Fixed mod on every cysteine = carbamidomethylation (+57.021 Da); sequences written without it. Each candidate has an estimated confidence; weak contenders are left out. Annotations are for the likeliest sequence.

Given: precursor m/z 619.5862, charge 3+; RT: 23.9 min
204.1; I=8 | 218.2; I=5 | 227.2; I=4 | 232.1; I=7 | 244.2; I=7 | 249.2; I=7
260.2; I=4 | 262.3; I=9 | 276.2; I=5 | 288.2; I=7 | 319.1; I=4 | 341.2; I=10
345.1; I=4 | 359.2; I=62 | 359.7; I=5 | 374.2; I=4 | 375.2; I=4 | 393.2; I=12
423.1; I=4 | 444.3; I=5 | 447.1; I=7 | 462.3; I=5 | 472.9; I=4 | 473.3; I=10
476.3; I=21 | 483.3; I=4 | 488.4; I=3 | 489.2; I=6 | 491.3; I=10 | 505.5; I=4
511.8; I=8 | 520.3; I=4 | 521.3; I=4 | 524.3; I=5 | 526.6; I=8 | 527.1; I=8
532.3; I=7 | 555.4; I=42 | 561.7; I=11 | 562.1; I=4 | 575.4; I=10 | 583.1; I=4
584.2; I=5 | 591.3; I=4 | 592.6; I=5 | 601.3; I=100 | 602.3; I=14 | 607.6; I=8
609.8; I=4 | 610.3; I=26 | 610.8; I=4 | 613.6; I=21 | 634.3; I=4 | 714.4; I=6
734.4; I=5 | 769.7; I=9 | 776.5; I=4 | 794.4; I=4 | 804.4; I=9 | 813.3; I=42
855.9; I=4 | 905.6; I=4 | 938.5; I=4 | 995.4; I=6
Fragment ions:
  218.2 y2 +AK
  634.3 y5 +ETW
  794.4 y6 +C
  938.5 y8 +GS
  995.4 y9 +G
  769.7 y14++
  813.3 y15++ +S
  232.1 b2 +CA
  319.1 b3 +S
  491.3 b5 +GD
  734.4 b7 +KD
  532.3 b11++
  855.9 b16++
  804.4 y15-H2O++
  473.3 b5-H2O
  601.3 b6-H2O
  204.1 a2
  613.6 parent-H2O+++
  602.3 b6-H2O isotope
Possible sequences:
- CASGDKDQGGSCETWAK [0.99]
Modified residues: only the fixed ones
Chemical formula: C73H113N23O30S2
Cleavages seen: 10 of 16
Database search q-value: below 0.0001
Protein match: ShKT domain-containing protein (AB1Y20_004588, A0AB34IXB7)
Taxon: Prymnesium parvum
Precursor neutral mass: 1855.737 Da
Order taken from the database: C1-A2, G4-D5, K6-D7, G10-S11, E13-W15

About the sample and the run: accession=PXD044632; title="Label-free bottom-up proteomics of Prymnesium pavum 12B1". Species of origin: Prymnesium parvum. Experimental condition: strain: 12B1; material: lyophilized cell pellet; extract: tryptic peptides (urea/SDS lysate). Proteolytic enzyme: trypsin. The instrument was Orbitrap Fusion, and the fragmentation method was CID. The fragment scans are low resolution (about ±0.5 m/z).